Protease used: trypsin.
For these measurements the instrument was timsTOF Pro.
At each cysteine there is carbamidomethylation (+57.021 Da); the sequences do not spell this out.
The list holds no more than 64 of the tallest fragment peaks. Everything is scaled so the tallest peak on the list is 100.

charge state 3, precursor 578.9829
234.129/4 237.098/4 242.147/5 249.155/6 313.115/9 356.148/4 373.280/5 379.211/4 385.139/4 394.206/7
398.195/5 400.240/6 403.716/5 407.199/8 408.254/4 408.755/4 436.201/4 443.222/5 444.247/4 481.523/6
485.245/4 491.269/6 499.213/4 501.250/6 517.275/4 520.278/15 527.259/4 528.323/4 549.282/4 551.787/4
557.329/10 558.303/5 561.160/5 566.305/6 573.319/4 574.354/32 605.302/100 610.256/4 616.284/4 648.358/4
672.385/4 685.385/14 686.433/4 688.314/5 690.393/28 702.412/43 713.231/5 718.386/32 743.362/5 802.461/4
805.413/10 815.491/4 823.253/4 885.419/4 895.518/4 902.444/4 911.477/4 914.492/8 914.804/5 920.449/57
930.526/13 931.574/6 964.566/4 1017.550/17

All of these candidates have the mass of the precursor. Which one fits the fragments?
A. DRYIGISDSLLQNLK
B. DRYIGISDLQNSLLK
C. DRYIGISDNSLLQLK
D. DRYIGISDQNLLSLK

B. The number of matched b and y ions is 8 for A, 12 for B, 8 for C and 8 for D.

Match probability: 0.99
Fragment ions: 242.147 [int(LQ)], 373.280 [y3], 394.206 [b7-18^2], 407.199 [a3], 408.254 [y7^2], 443.222 [int(LQNS)], 517.275 [b9^2], 557.329 [y5-17], 573.319 [p-17^3], 574.354 [y5], 605.302 [b5], 685.385 [y6-17], 690.393 [a6], 702.412 [y6], 718.386 [b6], 805.413 [b7], 815.491 [y7], 902.444 [b8-18], 920.449 [b8], 930.526 [y8], 1017.550 [y9]